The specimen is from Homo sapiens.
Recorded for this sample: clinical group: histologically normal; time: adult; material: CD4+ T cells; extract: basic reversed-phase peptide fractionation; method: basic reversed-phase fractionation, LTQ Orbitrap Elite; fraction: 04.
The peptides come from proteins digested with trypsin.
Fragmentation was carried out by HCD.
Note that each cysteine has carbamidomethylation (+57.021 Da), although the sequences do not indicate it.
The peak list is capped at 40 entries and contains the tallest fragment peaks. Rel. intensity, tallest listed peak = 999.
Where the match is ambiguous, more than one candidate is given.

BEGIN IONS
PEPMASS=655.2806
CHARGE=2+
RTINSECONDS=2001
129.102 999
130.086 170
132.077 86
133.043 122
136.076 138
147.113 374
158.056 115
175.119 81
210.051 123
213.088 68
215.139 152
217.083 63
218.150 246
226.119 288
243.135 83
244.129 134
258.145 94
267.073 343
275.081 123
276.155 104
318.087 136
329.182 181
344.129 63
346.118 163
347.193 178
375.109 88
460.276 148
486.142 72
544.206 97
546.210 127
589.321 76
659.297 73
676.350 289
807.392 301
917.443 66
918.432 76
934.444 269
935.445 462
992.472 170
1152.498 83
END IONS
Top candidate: [+43.0058]-NCGQMSEIEAK (confidence 99%)
Modifications: carbamylation on the N-terminus; Mass error: +2.1 ppm; Explained intensity: 69%; Cleavages seen: 10 of 10; Protein match: Talin-1 (TLN1, Q9Y490); Residues: 285-295; Taxon: Homo sapiens
Peaks accounted for: 129.102 [y1-H2O], 130.086 [y1-NH3], 133.043 [immonium C(cam)], 147.113 [y1], 158.056 [b1], 215.139 [int. EI-CO], 217.083 [int. SE], 218.150 [y2], 243.135 [int. EI], 318.087 [b2], 329.182 [y3-H2O], 346.118 [int. CGQ], 347.193 [y3], 375.109 [b3], 460.276 [y4], 486.142 [b4-NH3], 589.321 [y5], 676.350 [y6], 807.392 [y7], 917.443 [y8-H2O], 918.432 [y8-NH3], 935.445 [y8], 992.472 [y9], 1152.498 [y10]